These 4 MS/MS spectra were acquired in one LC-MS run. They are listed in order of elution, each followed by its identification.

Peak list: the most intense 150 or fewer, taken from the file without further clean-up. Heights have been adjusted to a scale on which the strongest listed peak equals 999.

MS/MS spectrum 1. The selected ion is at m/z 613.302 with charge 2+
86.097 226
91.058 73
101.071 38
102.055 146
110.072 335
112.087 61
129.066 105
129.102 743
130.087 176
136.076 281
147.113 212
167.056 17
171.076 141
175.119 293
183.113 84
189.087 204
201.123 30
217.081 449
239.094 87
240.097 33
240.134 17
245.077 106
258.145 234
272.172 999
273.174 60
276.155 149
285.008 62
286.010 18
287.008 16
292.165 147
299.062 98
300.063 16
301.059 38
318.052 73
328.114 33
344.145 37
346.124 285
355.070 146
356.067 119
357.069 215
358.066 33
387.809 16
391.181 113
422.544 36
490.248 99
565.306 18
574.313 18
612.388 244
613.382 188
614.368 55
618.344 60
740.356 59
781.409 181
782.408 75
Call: TDEVYKVDEK (99%)
Calculated monoisotopic mass: 1224.5874 Da
Backbone bonds with an ion: 8 of 9
Order taken from the database: T1-D2
Ion assignments: 147.113 y(1); 276.155 y(2); 391.181 y(3); 490.248 y(4); 618.344 y(5); 781.409 y(6); 217.081 b(2); 346.124 b(3); 129.102 y(1)-H2O; 130.087 y(1)-NH3; 258.145 y(2)-H2O; 328.114 b(3)-H2O; 189.087 a(2); 344.145 int(DEV); 102.055 E immonium; 136.076 Y immonium; 782.408 y(6) isotope

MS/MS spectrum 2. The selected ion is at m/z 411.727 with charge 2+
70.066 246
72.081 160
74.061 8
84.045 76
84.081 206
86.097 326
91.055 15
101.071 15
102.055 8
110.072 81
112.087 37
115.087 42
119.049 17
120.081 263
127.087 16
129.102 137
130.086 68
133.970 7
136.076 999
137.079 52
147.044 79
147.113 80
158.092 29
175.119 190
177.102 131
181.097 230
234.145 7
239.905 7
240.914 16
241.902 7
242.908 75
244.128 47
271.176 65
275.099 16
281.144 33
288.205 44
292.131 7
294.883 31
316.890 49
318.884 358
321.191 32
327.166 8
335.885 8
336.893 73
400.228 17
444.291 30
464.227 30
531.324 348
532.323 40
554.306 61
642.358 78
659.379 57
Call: YQSGVLR (99%)
Calculated monoisotopic mass: 821.4396 Da
Backbone bonds with an ion: 5 of 6
Protein: Phosphatidylinositol-3-phosphatase SAC1 (SAC1, Q7XZU3)
Species: Arabidopsis thaliana
Order taken from the database: G4-V5
Ion assignments: 175.119 y(1); 288.205 y(2); 444.291 y(4); 531.324 y(5); 659.379 y(6); 292.131 b(2); 158.092 y(1)-NH3; 271.176 y(2)-NH3; 642.358 y(6)-NH3; 321.191 y(6)-H2O++; 275.099 b(2)-NH3; 244.128 int(SGV); 72.081 V immonium; 84.045 Q-NH3 immonium; 86.097 L/I immonium; 101.071 Q immonium; 112.087 R-NH3 immonium; 136.076 Y immonium; 137.079 Y immonium isotope; 532.323 y(5) isotope

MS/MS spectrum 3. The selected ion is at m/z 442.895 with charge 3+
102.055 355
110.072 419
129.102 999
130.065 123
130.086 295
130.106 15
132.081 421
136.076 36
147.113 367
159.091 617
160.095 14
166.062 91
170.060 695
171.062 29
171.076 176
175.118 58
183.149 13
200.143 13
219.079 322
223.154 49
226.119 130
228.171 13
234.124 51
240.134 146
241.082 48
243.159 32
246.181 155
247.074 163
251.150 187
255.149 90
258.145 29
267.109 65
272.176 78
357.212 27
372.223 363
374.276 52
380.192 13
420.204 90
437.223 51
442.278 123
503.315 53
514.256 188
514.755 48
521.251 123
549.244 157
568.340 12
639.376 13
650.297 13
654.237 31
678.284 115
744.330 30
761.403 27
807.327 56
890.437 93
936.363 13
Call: WLHEEEEKVK (99%)
Calculated monoisotopic mass: 1325.6616 Da
Backbone bonds with an ion: 7 of 9
Order taken from the database: W1-L2
Ion assignments: 147.113 y(1); 246.181 y(2); 374.276 y(3); 503.315 y(4); 761.403 y(6); 890.437 y(7); 514.256 y(8)++; 129.102 y(1)-H2O; 130.086 y(1)-NH3; 228.171 y(2)-H2O; 243.159 y(4)-H2O++; 272.176 a(2); 357.212 int(EKV); 380.192 int(LHE); 102.055 E immonium; 110.072 H immonium; 159.091 W immonium; 130.106 y(1)-H2O isotope; 160.095 W immonium isotope; 514.755 y(8)++ isotope

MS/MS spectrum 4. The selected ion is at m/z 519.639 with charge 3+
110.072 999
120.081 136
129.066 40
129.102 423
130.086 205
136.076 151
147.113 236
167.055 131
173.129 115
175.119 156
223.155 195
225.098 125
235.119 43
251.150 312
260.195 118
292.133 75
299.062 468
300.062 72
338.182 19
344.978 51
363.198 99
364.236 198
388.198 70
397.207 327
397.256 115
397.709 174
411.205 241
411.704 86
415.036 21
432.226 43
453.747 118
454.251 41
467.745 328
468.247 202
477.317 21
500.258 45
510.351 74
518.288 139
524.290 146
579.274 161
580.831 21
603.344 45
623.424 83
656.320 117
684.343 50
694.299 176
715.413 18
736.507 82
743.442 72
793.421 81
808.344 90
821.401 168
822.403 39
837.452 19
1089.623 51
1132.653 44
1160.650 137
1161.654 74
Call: AGSQRPSHLILHLK (99%)
Calculated monoisotopic mass: 1555.8947 Da
Backbone bonds with an ion: 10 of 13
Order taken from the database: S3-R5, P6-S7
Ion assignments: 147.113 y(1); 260.195 y(2); 397.256 y(3); 623.424 y(5); 736.507 y(6); 743.442 y(13)++; 129.066 b(2); 500.258 b(5); 684.343 b(7); 821.401 b(8); 411.205 b(8)++; 467.745 b(9)++; 524.290 b(10)++; 1160.650 b(11); 580.831 b(11)++; 129.102 y(1)-H2O; 130.086 y(1)-NH3; 1132.653 a(11); 223.155 int(HL-CO); 225.098 int(SH); 251.150 int(HL); 338.182 int(SHL); 364.236 int(HLI); 477.317 int(HLIL); 110.072 H immonium; 411.704 b(8)++ isotope; 468.247 b(9)++ isotope; 822.403 b(8) isotope; 1161.654 b(11) isotope

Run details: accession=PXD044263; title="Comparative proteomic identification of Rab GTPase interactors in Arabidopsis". Origin (species): Arabidopsis thaliana. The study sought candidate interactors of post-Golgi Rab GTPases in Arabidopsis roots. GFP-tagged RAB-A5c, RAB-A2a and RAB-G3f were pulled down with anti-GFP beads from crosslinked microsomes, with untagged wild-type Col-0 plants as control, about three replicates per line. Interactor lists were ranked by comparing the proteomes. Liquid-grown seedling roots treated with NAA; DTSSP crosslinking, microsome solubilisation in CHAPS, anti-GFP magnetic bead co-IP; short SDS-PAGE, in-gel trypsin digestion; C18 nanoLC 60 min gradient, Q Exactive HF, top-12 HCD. Sample conditions: strain: Col-0; material: roots; treatment: naphthyl acetic acid; dose: 5 µM; time: 3 days after treatment (17 days growth); medium: 0.3x Murashige and Skoog, 1% sucrose, liquid; extract: anti-GFP co-immunoprecipitation of crosslinked microsomes. Digestion was done with trypsin.